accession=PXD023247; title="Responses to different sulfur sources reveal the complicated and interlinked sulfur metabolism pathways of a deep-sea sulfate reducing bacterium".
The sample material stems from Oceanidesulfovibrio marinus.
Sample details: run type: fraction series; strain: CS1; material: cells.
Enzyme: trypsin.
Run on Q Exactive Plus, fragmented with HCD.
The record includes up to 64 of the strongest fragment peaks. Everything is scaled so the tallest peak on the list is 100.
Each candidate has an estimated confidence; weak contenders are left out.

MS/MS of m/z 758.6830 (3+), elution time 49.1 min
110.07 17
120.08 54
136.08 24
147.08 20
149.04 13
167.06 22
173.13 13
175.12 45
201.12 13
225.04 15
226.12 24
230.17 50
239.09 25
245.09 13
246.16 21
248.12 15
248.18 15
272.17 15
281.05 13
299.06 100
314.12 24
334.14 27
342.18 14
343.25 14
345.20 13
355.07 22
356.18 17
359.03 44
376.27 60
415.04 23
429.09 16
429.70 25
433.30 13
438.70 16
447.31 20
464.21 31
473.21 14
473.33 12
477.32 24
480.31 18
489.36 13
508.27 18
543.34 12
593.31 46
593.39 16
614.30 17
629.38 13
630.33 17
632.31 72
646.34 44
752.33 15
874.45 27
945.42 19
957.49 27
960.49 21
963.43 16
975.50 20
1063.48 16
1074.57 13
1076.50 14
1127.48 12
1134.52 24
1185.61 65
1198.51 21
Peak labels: 632.31 b4, 120.08 F immonium, 230.17 whole tag, 175.12 y1, 1134.52 y9-CH4SO, 1198.51 y9, 945.42 b7-H2O, 508.27 y3, 614.30 b4-H2O, 1063.48 y8-CH4SO, 963.43 b7, 752.33 y5, 1127.48 y8
Call: [+229.1629]-EEGSPM[+15.9949]SIADLM[+15.9949]EDFWR
ID confidence: fairly high, 90%
Next best: nothing close
Modified residues: a TMT 6/10/11-plex tag on the N-terminus, oxidation on M6 and oxidation on M12 | Molecular formula: C95[13C]4H149N22[15N]O34S2 | Calculated mass: 2273.0183 Da | Error: +3.9 ppm | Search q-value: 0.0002 | Protein: Hsp20/alpha crystallin family protein (DQK91_00595, A0A6P1ZPM8) | Location: 15-31 | Protein's organism: Oceanidesulfovibrio marinus | Measured neutral mass: 2273.027 Da